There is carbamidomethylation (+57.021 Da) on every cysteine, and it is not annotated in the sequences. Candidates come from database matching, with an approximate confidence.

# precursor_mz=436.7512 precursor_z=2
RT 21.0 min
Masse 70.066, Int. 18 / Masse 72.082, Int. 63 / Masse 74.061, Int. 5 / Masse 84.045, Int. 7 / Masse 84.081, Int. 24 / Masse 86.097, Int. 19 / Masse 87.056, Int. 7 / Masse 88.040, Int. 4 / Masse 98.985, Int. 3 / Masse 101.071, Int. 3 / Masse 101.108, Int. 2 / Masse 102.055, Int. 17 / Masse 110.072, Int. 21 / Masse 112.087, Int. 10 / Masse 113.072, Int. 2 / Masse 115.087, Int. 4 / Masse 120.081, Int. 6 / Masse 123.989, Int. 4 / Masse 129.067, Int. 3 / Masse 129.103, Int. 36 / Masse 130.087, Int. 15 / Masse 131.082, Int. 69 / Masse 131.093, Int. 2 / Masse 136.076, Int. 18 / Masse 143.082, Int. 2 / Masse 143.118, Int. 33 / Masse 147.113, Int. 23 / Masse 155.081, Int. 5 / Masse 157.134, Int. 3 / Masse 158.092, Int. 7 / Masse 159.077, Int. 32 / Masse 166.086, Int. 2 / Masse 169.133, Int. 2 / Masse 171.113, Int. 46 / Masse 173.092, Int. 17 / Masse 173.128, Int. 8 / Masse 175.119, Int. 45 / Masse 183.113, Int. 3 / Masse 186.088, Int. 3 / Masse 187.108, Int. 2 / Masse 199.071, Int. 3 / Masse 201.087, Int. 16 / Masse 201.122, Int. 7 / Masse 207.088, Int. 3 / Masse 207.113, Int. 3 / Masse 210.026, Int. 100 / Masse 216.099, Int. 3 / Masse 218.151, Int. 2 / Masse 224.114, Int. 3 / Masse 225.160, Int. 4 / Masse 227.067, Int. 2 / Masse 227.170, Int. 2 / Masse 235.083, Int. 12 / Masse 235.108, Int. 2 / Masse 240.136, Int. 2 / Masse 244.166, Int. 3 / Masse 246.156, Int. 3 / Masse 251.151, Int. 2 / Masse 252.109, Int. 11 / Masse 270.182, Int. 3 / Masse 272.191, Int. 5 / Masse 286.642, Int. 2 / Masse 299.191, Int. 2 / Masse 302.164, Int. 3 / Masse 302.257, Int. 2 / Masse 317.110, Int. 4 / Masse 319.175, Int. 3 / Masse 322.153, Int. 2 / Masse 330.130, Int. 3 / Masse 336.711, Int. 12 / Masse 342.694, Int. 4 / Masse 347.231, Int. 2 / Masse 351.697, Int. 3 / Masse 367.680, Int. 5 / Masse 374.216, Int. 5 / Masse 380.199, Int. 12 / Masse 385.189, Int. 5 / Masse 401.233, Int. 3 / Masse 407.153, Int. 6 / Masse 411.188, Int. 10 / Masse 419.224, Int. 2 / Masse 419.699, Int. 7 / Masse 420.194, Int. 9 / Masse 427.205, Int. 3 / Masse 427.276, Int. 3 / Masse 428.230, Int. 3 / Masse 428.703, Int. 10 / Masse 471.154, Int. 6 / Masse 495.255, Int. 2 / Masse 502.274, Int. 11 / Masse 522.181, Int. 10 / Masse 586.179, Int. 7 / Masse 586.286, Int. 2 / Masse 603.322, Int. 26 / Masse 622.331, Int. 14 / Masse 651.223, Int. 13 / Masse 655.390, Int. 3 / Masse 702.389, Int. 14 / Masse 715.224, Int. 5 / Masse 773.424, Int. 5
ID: VAVTQQAR
Confidence: 0.99
Other contenders: n/a
Chemical formula: C36H65N13O12
Theoretical neutral mass: 871.4876 Da
Matched intensity: 29%
Backbone bonds with an ion: 7 of 7
From protein: PH domain-containing protein (Esi_0005_0256, D8LNW9)
Residues: 324-331
Species: Ectocarpus siliculosus
Observed mass: 871.488 Da
Order taken from the database: none
Fragment matches: {"immonium V": 72.082, "b2": 171.113, "y1": 175.119, "a2": 143.118, "y5": 603.322, "y6": 702.389, "y4": 502.274, "immonium R-NH3": 112.087, "immonium Q-NH3": 84.045, "y1-NH3": 158.092, "y3": 374.216, "immonium T": 74.061, "y7": 773.424, "y6-H2O++": 342.694, "y6++": 351.697, "immonium Q": 101.071, "y2": 246.156, "y5++": 302.164, "b3": 270.182}

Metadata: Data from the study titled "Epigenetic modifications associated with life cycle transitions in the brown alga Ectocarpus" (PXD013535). Species sampled: Ectocarpus siliculosus. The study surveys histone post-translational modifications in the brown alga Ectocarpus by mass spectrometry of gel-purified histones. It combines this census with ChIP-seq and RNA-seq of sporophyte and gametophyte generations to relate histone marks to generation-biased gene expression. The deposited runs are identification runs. Sample details: strain: Ec32; material: histones from isolated nuclei; extract: acid-extracted histones, SDS-PAGE gel band, protease digest. Proteins were digested with trypsin. Acquired on Q Exactive HF-X with HCD.